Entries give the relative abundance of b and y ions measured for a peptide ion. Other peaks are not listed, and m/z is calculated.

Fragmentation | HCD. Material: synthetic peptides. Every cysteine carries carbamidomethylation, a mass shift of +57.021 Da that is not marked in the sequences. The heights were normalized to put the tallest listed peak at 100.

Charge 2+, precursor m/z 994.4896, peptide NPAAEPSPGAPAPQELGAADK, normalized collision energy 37
147.113/6% = y1
212.103/94% = b2
262.140/12% = y2
283.140/64% = b3
333.177/11% = y3
354.177/53% = b4
404.214/8% = y4
461.235/30% = y5
483.220/29% = b5
548.785/8% = y11++
574.320/20% = y6
580.273/3% = b6
661.341/8% = y14++
703.362/13% = y7
831.421/3% = y8
892.416/3% = b10
928.473/100% = y9
999.511/11% = y10
1060.506/5% = b12
1096.563/76% = y11
1167.600/8% = y12
1224.622/8% = y13
1321.675/49% = y14
1408.707/5% = y15
1505.759/28% = y16

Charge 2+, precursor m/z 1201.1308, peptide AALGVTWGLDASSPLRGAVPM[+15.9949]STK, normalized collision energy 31
143.081/2% = b2
147.113/4% = y1
248.160/5% = y2
256.166/5% = b3
313.187/25% = b4
335.193/12% = y3
412.255/13% = b5
513.303/12% = b6
579.281/100% = y5
678.349/6% = y6
699.382/4% = b7
709.377/8% = y14++
756.404/6% = b8
806.408/4% = y8
851.943/5% = y17++
944.983/7% = y18++
984.515/8% = b10
995.507/16% = y19++
1045.041/2% = y20++
1073.552/9% = y21++
1130.094/7% = y22++
1172.646/13% = y11
1259.678/6% = y12
1346.710/7% = y13
1417.747/19% = y14
1532.774/11% = y15
1595.854/3% = b16
1645.858/4% = y16
1702.879/14% = y17
1723.913/4% = b18
1822.981/26% = b19
1888.959/5% = y18

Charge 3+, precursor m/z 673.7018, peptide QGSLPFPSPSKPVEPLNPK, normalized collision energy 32
147.113/9% = y1
186.087/20% = b2
244.166/56% = y2
273.119/30% = b3
358.208/23% = y3
386.203/5% = b4
447.258/18% = y8++
483.256/2% = b5
511.306/8% = y9++
568.345/36% = y5
603.348/42% = y11++
612.325/21% = b12++
646.864/13% = y12++
695.390/100% = y13++
697.388/12% = y6
727.377/2% = b7
768.925/19% = y14++
817.451/62% = y15++
873.993/6% = y16++
893.509/73% = y8
917.509/6% = y17++
946.020/4% = y18++
1021.604/3% = y9
1205.689/14% = y11
1292.721/4% = y12
1389.774/11% = y13

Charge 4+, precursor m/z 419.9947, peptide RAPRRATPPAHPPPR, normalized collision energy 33
175.119/11% = y1
185.116/6% = y3++
233.642/63% = y4++
272.172/9% = y2
302.172/5% = y5++
335.202/10% = b9+++
358.881/6% = b10+++
369.224/45% = y3
404.567/8% = b11+++
436.918/2% = b12+++
466.277/100% = y4
481.299/2% = b4
502.299/9% = b9++
520.785/2% = y10++
537.818/77% = b10++
598.836/2% = y11++
606.347/21% = b11++

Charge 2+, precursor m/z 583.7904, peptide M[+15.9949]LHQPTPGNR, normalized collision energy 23
261.127/6% = b2
398.186/31% = b3
443.236/19% = y4
453.731/99% = y8++
526.244/63% = b4
641.337/100% = y6
769.395/30% = y7
906.454/7% = y8

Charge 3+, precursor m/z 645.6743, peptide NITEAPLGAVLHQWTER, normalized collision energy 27
175.119/4% = y1
228.134/22% = b2
304.162/1% = y2
329.182/5% = b3
405.209/2% = y3
428.707/2% = y6++
458.225/1% = b4
529.262/1% = b5
570.301/2% = y9++
591.289/3% = y4
598.812/5% = y10++
655.354/1% = y11++
703.881/57% = y12++
719.347/4% = y5
739.398/32% = b7
739.399/32% = y13++
803.920/18% = y14++
854.444/100% = y15++
856.406/10% = y6
969.490/8% = y7
1068.558/4% = y8
1139.596/1% = y9
1196.617/4% = y10
1309.701/1% = y11
1406.754/3% = y12

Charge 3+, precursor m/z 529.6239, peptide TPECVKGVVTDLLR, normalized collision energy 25
175.119/5% = y1
199.108/19% = b2
288.203/6% = y2
309.184/12% = y5++
328.150/5% = b3
358.176/1% = b6++
358.719/13% = y6++
386.687/3% = b7++
401.287/18% = y3
436.221/24% = b8++
485.755/28% = b9++
488.181/6% = b4
500.811/8% = y9++
516.314/37% = y4
536.279/8% = b10++
550.345/8% = y10++
587.249/13% = b5
593.792/11% = b11++
617.362/100% = y5
630.361/34% = y11++
650.334/5% = b12++
694.882/76% = y12++
715.344/10% = b6
716.430/47% = y6
743.408/64% = y13++
772.366/5% = b7
815.499/3% = y7
871.434/20% = b8
970.503/6% = b9

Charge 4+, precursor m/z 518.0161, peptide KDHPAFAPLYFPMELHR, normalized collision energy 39
175.119/59% = y1
244.129/4% = b2
275.143/4% = b5++
312.178/9% = y2
343.176/2% = y5++
348.677/5% = b6++
381.188/15% = b3
384.195/18% = b7++
391.703/38% = y6++
425.262/23% = y3
432.722/34% = b8++
465.237/7% = y7++
478.241/4% = b4
489.264/10% = b9++
549.278/12% = b5
554.305/33% = y4
570.795/3% = b10++
603.310/4% = y9++
685.345/42% = y5
687.355/4% = y11++
696.346/10% = b6
767.383/28% = b7
782.398/100% = y6
879.440/4% = b15++
929.466/16% = y7
977.520/15% = b9
1092.530/10% = y8
1140.584/4% = b10